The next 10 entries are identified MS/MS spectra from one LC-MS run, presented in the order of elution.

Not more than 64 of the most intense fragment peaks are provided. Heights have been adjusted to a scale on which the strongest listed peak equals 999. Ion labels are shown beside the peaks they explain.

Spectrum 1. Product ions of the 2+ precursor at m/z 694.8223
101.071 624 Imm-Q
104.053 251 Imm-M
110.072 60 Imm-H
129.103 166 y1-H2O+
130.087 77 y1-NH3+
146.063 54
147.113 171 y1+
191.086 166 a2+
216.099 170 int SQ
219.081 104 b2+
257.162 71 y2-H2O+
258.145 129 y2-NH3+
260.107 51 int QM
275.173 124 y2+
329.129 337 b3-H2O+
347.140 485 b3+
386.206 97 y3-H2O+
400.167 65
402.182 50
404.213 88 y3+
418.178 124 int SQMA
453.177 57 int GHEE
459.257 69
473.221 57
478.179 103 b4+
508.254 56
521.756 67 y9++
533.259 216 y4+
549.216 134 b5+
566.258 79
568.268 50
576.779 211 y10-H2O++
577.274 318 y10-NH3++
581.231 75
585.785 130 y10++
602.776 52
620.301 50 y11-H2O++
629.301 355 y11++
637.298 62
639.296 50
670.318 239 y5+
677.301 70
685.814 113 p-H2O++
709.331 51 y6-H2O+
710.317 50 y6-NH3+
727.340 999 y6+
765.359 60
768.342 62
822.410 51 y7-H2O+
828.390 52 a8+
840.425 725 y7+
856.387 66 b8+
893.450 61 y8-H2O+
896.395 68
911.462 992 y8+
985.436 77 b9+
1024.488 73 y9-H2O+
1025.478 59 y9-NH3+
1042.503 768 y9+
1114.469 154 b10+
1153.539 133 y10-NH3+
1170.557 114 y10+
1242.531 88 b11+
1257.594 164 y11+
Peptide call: MSQMALGHEEQK - 99%
Backbone bonds with an ion: 11 of 11
Measured neutral mass: 1387.630 Da

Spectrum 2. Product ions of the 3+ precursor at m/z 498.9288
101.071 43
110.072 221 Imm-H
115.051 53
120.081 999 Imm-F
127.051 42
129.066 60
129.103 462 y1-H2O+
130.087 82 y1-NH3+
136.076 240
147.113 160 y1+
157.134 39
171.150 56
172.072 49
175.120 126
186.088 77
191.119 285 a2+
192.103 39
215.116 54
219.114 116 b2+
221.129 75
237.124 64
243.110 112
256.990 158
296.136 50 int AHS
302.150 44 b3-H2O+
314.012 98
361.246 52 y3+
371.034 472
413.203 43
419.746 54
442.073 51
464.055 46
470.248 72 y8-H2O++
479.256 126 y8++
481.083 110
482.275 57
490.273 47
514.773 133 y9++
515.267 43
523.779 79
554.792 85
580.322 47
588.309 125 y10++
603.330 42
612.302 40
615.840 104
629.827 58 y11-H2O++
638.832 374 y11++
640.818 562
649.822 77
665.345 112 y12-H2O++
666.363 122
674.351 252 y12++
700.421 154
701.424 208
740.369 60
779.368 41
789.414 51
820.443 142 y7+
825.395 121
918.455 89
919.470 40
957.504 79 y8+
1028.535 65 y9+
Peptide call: FATFAHSKEDTLK - 99%
Backbone bonds with an ion: 8 of 12
Measured neutral mass: 1493.765 Da

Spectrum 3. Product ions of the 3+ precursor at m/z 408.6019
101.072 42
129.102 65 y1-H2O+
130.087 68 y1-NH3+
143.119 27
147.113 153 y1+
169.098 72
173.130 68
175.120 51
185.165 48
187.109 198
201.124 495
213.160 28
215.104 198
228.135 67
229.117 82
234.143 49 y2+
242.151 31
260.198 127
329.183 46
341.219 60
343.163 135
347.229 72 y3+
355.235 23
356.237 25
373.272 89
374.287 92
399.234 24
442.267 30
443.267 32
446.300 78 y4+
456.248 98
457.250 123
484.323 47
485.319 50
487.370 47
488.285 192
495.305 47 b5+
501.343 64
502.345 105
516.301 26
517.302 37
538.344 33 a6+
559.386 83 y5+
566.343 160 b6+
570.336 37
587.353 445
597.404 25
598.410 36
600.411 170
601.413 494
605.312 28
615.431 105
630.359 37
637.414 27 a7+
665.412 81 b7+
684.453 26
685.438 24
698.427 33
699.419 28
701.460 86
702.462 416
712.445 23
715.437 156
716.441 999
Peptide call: AARPVAVLVLSK - 90%
Backbone bonds with an ion: 7 of 11
Measured neutral mass: 1222.784 Da

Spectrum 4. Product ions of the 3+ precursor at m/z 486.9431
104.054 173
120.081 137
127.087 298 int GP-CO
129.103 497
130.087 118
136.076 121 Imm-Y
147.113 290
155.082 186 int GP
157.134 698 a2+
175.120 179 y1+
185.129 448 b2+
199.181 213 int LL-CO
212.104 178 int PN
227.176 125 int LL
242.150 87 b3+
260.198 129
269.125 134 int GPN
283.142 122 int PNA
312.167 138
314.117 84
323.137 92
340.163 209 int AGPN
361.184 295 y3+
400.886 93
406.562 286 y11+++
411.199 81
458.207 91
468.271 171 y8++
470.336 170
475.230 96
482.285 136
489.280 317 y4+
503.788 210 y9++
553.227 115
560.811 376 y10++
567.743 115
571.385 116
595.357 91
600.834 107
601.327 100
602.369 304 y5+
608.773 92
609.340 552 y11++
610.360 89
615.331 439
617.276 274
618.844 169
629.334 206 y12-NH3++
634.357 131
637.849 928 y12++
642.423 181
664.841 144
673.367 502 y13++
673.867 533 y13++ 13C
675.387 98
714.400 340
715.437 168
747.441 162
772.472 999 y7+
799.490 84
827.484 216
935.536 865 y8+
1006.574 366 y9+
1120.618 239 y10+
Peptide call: IAGPNAYGLLKGER - 99%
Backbone bonds with an ion: 11 of 13
Measured neutral mass: 1457.807 Da

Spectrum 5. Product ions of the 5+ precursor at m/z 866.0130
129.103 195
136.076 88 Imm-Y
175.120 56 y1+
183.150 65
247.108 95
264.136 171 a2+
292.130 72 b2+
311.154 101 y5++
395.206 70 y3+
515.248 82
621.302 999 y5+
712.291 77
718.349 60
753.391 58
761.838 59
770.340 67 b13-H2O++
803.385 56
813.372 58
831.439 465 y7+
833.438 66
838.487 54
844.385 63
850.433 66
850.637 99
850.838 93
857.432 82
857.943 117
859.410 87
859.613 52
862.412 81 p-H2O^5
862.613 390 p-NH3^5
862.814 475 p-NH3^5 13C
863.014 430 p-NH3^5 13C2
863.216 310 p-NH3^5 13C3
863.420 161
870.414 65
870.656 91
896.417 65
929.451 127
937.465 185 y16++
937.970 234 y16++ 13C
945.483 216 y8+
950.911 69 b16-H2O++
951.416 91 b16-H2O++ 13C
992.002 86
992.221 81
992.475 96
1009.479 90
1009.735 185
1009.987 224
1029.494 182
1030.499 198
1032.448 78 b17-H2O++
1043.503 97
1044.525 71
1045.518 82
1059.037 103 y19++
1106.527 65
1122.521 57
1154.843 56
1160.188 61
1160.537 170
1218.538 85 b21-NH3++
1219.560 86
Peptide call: QYASYERNDETTVMTEYKGSVPFNKNDNVNPLPEGYR - 90%
Backbone bonds with an ion: 8 of 36
Measured neutral mass: 4325.029 Da

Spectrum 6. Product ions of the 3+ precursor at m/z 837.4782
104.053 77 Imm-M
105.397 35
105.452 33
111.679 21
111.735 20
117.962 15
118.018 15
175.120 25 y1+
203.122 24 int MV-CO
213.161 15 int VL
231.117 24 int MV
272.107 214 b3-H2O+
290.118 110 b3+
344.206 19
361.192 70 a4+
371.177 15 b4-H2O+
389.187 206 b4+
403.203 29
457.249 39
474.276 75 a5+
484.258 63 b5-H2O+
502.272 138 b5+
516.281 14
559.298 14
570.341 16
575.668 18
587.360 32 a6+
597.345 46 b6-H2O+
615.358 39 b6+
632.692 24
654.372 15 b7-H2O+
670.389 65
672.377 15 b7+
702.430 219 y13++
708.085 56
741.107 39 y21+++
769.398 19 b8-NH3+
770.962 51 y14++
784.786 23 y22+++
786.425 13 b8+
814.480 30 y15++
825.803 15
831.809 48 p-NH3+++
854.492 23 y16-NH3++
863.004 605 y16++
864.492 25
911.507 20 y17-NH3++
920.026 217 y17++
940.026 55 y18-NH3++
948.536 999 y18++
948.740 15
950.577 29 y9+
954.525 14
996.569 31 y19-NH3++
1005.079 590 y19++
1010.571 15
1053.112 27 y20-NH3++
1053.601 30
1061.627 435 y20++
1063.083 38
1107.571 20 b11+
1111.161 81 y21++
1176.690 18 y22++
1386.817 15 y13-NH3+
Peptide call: GTMVLLGNPSHPSLRPILVGQPAR - 99%
Backbone bonds with an ion: 12 of 23
Measured neutral mass: 2509.413 Da

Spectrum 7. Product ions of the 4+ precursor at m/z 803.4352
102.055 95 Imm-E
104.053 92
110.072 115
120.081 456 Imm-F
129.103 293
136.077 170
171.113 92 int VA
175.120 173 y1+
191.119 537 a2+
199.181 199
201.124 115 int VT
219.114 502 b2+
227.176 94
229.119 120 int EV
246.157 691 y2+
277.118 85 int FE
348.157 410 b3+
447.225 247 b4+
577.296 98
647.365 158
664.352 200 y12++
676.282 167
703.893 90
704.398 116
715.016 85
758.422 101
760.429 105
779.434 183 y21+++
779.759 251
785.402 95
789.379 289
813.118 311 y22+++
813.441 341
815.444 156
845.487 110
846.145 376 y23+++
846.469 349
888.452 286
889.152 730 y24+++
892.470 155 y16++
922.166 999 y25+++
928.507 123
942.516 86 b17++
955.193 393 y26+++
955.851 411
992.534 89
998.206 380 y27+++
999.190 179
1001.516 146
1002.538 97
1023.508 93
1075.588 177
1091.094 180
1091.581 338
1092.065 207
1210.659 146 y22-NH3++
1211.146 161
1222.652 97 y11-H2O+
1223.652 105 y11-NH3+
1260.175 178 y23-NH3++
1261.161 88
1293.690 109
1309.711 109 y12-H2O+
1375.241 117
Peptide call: AFEVVEVTPSRLVLEVDSVAEREVPVDAR - 90%
Backbone bonds with an ion: 11 of 28
Measured neutral mass: 3209.712 Da

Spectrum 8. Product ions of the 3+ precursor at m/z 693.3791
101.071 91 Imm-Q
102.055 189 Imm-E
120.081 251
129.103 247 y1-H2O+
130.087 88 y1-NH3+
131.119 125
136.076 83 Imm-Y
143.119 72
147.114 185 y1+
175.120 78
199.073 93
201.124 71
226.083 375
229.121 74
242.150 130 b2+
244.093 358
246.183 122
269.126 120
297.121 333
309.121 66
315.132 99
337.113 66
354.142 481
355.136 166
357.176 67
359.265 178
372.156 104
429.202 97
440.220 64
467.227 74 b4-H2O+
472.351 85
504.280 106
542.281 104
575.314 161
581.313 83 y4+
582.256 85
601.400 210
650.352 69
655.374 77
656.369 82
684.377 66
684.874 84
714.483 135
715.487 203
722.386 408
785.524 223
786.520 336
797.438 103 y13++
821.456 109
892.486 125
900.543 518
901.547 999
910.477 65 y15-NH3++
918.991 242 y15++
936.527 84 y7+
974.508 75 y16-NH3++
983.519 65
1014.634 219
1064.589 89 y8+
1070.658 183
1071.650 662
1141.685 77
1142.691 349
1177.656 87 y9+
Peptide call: IQNETTTLLQEILDRYK - 90%
Backbone bonds with an ion: 7 of 16
Measured neutral mass: 2077.115 Da

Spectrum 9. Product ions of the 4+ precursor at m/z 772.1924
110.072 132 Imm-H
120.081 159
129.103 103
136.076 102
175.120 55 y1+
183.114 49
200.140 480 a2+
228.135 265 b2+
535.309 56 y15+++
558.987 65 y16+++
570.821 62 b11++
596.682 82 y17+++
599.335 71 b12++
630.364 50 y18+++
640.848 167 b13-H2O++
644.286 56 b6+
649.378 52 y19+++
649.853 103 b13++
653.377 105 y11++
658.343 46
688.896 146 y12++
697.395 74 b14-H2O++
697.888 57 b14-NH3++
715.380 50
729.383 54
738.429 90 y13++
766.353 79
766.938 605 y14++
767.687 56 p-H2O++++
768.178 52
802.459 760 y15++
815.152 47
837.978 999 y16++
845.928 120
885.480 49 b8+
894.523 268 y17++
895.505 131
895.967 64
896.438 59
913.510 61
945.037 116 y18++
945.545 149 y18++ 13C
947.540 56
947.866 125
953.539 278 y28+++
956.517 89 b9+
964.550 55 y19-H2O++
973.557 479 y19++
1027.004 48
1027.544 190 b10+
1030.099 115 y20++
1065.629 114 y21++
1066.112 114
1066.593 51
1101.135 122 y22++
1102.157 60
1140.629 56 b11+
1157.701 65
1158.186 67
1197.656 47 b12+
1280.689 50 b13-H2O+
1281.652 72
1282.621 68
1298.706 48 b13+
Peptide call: NLSEAEKLAALGTLAAGVAHEIRNPLSALR - 99%
Backbone bonds with an ion: 15 of 29
Measured neutral mass: 3084.740 Da

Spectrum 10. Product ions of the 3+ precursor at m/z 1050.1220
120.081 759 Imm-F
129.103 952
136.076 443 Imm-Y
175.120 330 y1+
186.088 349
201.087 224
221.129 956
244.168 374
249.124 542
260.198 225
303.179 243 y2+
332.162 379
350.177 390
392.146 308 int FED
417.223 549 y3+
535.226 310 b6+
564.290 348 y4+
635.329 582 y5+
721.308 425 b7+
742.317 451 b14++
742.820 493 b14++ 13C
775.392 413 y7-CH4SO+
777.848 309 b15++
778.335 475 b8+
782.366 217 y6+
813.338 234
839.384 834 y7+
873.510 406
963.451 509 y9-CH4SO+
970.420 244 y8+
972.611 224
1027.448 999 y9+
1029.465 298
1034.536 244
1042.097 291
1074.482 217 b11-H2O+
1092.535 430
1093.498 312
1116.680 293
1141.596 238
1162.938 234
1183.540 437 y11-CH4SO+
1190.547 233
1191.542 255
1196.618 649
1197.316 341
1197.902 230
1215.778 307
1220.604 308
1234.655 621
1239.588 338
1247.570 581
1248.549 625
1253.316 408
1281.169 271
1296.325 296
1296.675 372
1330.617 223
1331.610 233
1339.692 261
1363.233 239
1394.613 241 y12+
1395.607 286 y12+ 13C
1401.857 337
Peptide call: DGHGPAWGNSLFEDAAEFGYGMGM(ox)AFNQR - 99%
Backbone bonds with an ion: 15 of 28
Measured neutral mass: 3147.344 Da

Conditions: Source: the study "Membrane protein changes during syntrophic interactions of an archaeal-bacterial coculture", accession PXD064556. Organisms in this study: Nitratidesulfovibrio vulgaris str. Hildenborough and Methanococcus maripaludis S2. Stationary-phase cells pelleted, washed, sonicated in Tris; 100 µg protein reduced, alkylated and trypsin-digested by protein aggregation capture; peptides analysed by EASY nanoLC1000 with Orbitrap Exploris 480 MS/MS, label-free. Sample conditions: material: whole cells; medium: CCMA medium, anaerobic, 37 °C; time: stationary phase. The digestion used trypsin. Instrument: Orbitrap Exploris 480 (fragmentation by HCD).